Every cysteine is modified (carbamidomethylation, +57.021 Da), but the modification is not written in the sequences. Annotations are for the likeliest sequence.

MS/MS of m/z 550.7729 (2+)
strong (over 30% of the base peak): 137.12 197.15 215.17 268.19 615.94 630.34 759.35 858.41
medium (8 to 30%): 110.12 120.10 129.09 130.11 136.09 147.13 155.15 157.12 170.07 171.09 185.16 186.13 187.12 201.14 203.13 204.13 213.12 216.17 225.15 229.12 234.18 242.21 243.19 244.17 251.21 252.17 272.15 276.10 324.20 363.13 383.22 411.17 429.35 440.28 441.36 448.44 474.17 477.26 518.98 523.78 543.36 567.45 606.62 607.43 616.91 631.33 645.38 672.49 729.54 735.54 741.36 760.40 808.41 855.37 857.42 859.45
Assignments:
155.15 → y1+ +K[Label:13C(6)15N(2)]
268.19 → y2+ +L
383.22 → y3+ +D
543.36 → y4+ +C
272.15 → y4++
630.34 → y5+ +S
759.35 → y6+ +E
858.41 → y7+ +V
243.19 → b2+ +EI
137.12 → y1-H2O+
251.21 → y2-NH3+
741.36 → y6-H2O+
225.15 → b2-H2O+
324.20 → b3-H2O+
215.17 → a2+
631.33 → y5+ isotope
760.40 → y6+ isotope
859.45 → y7+ isotope
Rank 1: EIVESCDLK[Label:13C(6)15N(2)] - 99%
Modifications: a heavy SILAC label on K9; Theoretical neutral mass: 1099.5311 Da; Intensity explained: 43%; Bonds covered: 7 of 8; Taxon: Homo sapiens; Precursor neutral mass: 1099.531 Da; Residues the ladder does not order: E1-I2

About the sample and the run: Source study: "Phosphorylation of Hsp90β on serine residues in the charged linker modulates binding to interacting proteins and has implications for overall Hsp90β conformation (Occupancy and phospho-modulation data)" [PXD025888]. In terms of species, the sample is from Homo sapiens. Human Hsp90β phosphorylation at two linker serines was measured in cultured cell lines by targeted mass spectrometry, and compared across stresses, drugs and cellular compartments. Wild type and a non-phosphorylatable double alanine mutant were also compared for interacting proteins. Which instrument? Orbitrap Fusion. Fragments were measured at unit resolution, so match them within 0.5 m/z.